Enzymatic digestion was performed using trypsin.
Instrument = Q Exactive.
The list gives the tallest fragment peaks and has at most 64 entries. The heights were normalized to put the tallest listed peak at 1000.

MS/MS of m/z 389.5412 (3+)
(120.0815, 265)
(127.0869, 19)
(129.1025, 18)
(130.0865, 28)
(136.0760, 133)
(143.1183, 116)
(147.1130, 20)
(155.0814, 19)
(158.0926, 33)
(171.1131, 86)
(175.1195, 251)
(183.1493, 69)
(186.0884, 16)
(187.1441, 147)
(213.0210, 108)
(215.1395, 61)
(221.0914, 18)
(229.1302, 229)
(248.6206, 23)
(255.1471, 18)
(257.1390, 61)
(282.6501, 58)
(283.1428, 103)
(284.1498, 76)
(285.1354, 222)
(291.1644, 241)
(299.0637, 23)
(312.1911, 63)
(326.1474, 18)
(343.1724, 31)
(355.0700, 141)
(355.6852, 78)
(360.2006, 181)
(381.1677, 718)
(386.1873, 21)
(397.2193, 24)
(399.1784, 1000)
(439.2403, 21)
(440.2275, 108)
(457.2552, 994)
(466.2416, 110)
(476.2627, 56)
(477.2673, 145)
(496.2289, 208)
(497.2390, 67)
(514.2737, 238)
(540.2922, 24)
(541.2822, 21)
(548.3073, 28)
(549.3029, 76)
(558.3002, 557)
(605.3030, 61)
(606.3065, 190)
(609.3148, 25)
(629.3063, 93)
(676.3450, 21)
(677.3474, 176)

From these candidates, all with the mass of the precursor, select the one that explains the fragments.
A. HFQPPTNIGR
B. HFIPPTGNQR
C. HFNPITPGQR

Final answer: C, HFNPITPGQR. b and y ions matched in the spectrum: 2 for A, 2 for B and 11 for C.

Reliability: confident
Fragment ions: 120.0815 -> immonium F | 127.0869 -> internal-PG-CO | 155.0814 -> internal-PG | 158.0926 -> y(1)-NH3 | 175.1195 -> y(1) | 186.0884 -> internal-GQ | 187.1441 -> internal-IT-CO | 215.1395 -> internal-IT | 229.1302 -> y(4)++ | 248.6206 -> b(4)++ | 257.1390 -> a(2) | 283.1428 -> internal-PGQ | 285.1354 -> b(2) | 312.1911 -> internal-PIT | 343.1724 -> y(3)-NH3 | 355.6852 -> b(6)++ | 360.2006 -> y(3) | 381.1677 -> b(3)-H2O | 399.1784 -> b(3) | 439.2403 -> y(4)-H2O | 440.2275 -> y(4)-NH3 | 457.2552 -> y(4) | 496.2289 -> b(4) | 540.2922 -> y(5)-H2O | 558.3002 -> y(5) | 609.3148 -> b(5)